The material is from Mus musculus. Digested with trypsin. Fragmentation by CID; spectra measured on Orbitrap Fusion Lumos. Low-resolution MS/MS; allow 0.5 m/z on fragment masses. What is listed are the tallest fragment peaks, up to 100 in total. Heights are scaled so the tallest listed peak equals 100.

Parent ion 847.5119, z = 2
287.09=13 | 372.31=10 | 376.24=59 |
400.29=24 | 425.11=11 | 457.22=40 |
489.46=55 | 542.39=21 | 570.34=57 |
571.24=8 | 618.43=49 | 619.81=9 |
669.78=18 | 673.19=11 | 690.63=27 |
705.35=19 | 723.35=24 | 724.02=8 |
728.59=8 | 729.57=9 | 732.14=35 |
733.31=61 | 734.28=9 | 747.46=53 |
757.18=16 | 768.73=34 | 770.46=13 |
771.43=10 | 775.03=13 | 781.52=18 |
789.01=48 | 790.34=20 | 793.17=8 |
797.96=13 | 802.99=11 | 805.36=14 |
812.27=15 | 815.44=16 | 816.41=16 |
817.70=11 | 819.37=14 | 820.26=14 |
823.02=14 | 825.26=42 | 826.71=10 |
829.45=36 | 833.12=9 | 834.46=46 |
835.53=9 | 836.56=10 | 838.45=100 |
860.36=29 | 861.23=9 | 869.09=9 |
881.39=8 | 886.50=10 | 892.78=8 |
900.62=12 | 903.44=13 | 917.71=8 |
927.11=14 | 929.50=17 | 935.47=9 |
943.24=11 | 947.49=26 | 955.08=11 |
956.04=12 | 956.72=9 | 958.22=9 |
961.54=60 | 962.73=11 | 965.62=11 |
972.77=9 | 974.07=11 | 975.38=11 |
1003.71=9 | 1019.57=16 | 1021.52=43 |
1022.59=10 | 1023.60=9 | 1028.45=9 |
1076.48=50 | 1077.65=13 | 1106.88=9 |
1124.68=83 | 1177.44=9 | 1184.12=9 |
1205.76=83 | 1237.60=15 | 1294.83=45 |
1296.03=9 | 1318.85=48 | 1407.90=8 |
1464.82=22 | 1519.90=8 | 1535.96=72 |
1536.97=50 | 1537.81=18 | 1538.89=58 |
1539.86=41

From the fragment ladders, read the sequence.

Precursor m/z = 847.5119, charge = 2+, neutral mass = 1693.009 Da.

y ions, from the C-terminus, starting at water plus a proton (19.018):
y1 376.24: +357.22 = K(+229.16)
y2 489.46: +113.22 = L/I
y3 618.43: +128.97 = E
y4 747.46: +129.03 = E
y5 860.36: +112.90 = L/I
y6 961.54: +101.18 = T
y7 1124.68: +163.14 = Y
y8 1237.60: +112.92 = L/I
y9 1294.83: +57.23 = G
y10 1407.90: +113.07 = L/I
Interval from the last y ion to the full peptide (MH+): 286.12 = G with the terminal +229.16

The b-ion series, read from the N-terminus, with a start of 1.007 (one proton):
b1 287.09: +286.08 = G with the terminal +229.16
b2 400.29: +113.20 = L/I
b3 457.22: +56.93 = G
b4 570.34: +113.12 = L/I
b5 733.31: +162.97 = Y
b6 834.46: +101.15 = T
b7 947.49: +113.03 = L/I
b8 1076.48: +128.99 = E
b9 1205.76: +129.28 = E
b10 1318.85: +113.09 = L/I
MH+ - H2O - last b ion: 357.16 = K(+229.16)

So the match is [TMT6plex]-GLGLYTLEELK[TMT6plex], and its mass works out to 1693.007 Da. The mass differences alone cannot distinguish L from I.

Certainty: very strong, 99%
Interpreted peaks: 287.09 is b1; 372.31 is a2; 376.24 is y1; 400.29 is b2; 457.22 is b3; 489.46 is y2; 542.39 is a4; 570.34 is b4; 571.24 is b4 iso1; 618.43 is y3; 733.31 is b5; 734.28 is b5 iso1; 747.46 is y4; 816.41 is b6-18; 834.46 is b6; 835.53 is b6 iso1; 838.45 is precursor-18^2; 860.36 is y5; 861.23 is y5 iso1; 929.50 is b7-18; 947.49 is b7; 961.54 is y6; 962.73 is y6 iso1; 1076.48 is b8; 1077.65 is b8 iso1; 1124.68 is y7; 1205.76 is b9; 1237.60 is y8; 1294.83 is y9; 1318.85 is b10; 1407.90 is y10